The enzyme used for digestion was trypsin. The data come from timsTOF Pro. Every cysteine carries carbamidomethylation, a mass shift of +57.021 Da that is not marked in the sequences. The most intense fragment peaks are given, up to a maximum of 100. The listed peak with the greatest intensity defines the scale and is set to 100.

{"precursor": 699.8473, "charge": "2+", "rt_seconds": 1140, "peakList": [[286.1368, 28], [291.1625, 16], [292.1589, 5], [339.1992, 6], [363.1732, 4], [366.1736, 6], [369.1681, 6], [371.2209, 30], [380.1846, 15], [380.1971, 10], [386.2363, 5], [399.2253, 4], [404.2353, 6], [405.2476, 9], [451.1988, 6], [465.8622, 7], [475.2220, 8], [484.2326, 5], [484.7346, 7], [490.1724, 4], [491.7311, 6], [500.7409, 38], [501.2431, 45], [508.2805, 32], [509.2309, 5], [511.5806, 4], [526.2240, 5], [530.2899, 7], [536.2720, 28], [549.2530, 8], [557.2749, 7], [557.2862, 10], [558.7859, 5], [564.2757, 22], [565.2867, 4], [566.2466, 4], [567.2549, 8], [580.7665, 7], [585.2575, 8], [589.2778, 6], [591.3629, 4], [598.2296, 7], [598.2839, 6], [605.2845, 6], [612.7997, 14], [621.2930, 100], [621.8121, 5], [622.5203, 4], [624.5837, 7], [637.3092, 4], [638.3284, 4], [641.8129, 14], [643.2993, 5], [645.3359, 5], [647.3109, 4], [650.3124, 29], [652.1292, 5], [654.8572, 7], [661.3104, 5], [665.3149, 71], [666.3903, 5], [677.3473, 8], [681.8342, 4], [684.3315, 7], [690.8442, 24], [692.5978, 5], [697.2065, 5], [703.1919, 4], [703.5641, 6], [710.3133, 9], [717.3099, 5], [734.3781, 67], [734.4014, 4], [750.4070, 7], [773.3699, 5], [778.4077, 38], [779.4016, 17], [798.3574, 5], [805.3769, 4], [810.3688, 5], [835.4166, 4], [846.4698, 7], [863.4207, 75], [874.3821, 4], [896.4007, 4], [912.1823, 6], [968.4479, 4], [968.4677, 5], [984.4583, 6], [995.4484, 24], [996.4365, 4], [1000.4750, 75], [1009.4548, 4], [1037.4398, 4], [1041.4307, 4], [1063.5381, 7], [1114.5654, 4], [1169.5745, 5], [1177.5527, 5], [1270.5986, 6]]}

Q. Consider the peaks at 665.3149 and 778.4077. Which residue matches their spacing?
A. A residue mass of 113.0841, that of leucine or isoleucine (L/I), matches the observed gap of 113.0928.

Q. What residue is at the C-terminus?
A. Lysine, written K.

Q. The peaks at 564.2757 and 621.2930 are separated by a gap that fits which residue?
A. Here the gap is 57.0173, a match for glycine (G) with its residue mass of 57.0215.

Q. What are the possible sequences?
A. VGEIHEIGCLSGK (99%)

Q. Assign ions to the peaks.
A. 291.1625 y3 +SGK, 564.2757 y5 +CL, 621.2930 y6 +G, 734.3781 y7 +I, 863.4207 y8 +E, 1000.4750 y9 +H, 500.7409 y9++, 557.2862 y10++ +I, 621.8121 y11++ +E, 650.3124 y12++ +G, 286.1368 b3 +VGE, 399.2253 b4 +I, 536.2720 b5 +H, 665.3149 b6 +E, 778.4077 b7 +I, 835.4166 b8 +G, 995.4484 b9 +C, 598.2839 b11++ +LS, 386.2363 y4-H2O, 491.7311 y9-H2O++, 612.7997 y11-H2O++, 647.3109 b6-H2O, 1177.5527 b11-H2O, 589.2778 b11-H2O++, 371.2209 a4, 508.2805 a5, 750.4070 a7, 690.8442 precursor-H2O++, 509.2309 int(EIHE), 501.2431 y9++ isotope

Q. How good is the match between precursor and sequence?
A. We calculate m/z 699.8559, so the error is -12.3 ppm.

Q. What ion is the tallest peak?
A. You are looking at y6 at m/z 621.2930, which corresponds to the last 6 residues (GCLSGK), charge 1+.

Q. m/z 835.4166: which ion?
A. m/z 835.4166, ion b8, the first 8 residues (VGEIHEIG), charge 1+.